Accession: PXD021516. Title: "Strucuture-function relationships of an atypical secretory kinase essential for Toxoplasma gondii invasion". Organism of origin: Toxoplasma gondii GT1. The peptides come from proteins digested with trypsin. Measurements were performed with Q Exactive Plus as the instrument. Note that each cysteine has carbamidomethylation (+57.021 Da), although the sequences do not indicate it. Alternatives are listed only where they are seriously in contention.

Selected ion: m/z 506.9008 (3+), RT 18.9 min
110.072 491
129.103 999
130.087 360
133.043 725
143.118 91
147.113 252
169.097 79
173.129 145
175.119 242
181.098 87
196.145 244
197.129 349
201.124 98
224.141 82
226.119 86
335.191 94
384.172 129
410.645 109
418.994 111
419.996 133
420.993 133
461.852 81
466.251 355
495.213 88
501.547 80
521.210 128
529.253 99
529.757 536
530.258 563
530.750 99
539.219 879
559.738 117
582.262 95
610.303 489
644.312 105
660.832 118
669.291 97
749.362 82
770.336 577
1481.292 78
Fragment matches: 539.22 (b6), 133.04 (immonium C(cam)), 770.34 (y7), 110.07 (immonium H), 610.30 (y6), 466.25 (y4), 175.12 (y1), 521.21 (b6-H2O), 749.36 (b8)
Best candidate: HDAGTGPLCGSPHGR (90%)
Modifications: only the fixed ones | Elemental formula: C61H95N23O21S | Mass error: +0.8 ppm